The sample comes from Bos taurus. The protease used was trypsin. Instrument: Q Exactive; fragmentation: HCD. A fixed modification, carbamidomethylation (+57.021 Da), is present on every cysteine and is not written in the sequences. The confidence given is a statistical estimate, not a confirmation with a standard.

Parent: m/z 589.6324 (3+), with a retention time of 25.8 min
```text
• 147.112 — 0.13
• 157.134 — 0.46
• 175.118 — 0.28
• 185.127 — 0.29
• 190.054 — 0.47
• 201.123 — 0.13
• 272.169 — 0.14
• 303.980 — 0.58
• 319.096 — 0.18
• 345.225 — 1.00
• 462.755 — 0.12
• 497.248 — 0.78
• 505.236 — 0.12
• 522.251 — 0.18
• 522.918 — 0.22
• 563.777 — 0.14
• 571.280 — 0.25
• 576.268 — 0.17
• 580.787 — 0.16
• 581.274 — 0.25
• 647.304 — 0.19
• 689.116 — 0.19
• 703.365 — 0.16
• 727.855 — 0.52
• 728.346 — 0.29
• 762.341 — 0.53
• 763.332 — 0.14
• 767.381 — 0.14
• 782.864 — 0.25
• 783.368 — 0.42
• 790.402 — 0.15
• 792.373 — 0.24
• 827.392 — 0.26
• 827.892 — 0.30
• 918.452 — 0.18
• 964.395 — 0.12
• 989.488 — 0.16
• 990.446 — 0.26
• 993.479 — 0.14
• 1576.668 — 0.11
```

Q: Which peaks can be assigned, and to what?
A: 175.118 (y1 +R); 703.365 (y6); 790.402 (y7 +S); 918.452 (y8 +Q); 989.488 (y9 +A); 563.777 (y10++ +H); 827.392 (y15++); 185.127 (b2 +LA); 782.864 (y14-H2O++); 783.368 (y14-NH3++); 580.787 (b11-NH3++); 157.134 (a2); 827.892 (y15++ iso1)

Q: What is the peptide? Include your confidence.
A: LAQAEQHAQSLQEASR, probability 99%